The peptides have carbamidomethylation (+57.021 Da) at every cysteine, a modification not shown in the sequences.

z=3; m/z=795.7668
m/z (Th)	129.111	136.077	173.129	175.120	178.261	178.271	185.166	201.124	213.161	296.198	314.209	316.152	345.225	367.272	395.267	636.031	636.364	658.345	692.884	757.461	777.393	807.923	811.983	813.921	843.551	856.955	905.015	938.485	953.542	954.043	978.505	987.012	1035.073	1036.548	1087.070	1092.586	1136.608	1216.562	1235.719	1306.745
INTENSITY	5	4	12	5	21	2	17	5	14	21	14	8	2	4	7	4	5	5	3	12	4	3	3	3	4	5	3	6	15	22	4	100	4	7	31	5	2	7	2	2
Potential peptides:
1) LVTVPYVNDRENLDGLLEAVR - 99%
Modified residues: none
Molecular formula: C105H173N29O34
Precursor mass error: +3.6 ppm
Share of listed intensity explained: 67%
Backbone bonds with an ion: 10 of 20
From protein: Histidinol-phosphate aminotransferase protein (hisCch1, Q2KAK0)
Protein positions: 133-153
Protein's organism: Rhizobium etli
Observed mass: 2384.279 Da
Residues whose order the peaks leave open: V7-D9, R10-D14, G15-E18, A19-V20
Fragment annotation: 136.077 imm Y, 173.129 internal-VT-CO, 175.120 y1, 185.166 a2, 201.124 internal-VT, 213.161 b2, 296.198 b3-H2O, 314.209 b3, 345.225 y3, 395.267 b4-H2O, 692.884 y12++, 757.461 y7, 856.955 y15++, 938.485 y16++, 978.505 y17-NH3++, 987.012 y17++, 1036.548 y18++, 1087.070 y19++, 1136.608 y20++

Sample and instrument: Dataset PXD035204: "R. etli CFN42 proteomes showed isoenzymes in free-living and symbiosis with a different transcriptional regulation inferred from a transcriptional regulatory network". The sample under study is from Rhizobium etli CFN 42. Sample details: strain: CFN42; material: bacteroids from root nodules; setting: symbiosis with Phaseolus vulgaris; time: 18 days post-inoculation. The protease here was trypsin. These are HCD spectra acquired on LTQ.